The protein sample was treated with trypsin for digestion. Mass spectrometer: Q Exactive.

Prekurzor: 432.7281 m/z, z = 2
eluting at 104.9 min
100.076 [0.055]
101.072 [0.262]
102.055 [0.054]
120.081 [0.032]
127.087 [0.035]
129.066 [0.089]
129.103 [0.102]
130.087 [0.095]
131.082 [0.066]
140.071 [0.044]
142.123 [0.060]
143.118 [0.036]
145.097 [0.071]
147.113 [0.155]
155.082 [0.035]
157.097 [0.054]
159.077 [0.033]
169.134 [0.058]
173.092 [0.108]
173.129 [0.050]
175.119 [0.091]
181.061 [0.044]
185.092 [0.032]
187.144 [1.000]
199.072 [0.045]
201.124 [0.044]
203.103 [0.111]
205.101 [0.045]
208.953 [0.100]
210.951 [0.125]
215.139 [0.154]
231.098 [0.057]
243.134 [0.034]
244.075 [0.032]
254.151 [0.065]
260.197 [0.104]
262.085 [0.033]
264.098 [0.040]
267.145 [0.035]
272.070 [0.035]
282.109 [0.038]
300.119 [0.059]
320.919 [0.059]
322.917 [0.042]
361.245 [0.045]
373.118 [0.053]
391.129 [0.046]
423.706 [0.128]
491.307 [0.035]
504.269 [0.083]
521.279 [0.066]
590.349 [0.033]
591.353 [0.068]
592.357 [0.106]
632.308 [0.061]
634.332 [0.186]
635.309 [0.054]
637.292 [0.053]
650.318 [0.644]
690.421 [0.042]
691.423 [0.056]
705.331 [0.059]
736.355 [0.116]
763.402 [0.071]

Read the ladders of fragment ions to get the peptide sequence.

From precursor m/z 432.7281 and charge 2+, the neutral mass comes to 863.442 Da.

y ladder from the C-terminus, baseline water + proton = 19.018:
y1 147.113: +128.095 = K
y2 260.197: +113.084 = L/I
y3 361.245: +101.048 = T
y4 521.279: +160.034 = C(+57.02)
y5 650.318: +129.039 = E
y6 763.402: +113.084 = L/I
Spacing between the final y ion and MH+: 101.05 = T

The sequence assigned to this spectrum is TIEC[Carbamidomethyl]TIK, and its computed mass is 863.442 Da. Note that the steps do not separate L from I.

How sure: very strong
Peak assignments: imm. E (102.055), y1-H2O (129.103), y1-NH3 (130.087), y1 (147.113), a2 (187.144), b2 (215.139), internal-IE (243.134), internal-C[Carbamidomethyl]T-H2O (244.075), y2 (260.197), internal-C[Carbamidomethyl]T (262.085), y3 (361.245), internal-EC[Carbamidomethyl]T-H2O (373.118), internal-EC[Carbamidomethyl]T (391.129), y4 (521.279), y5-H2O (632.308), y5 (650.318), y6 (763.402)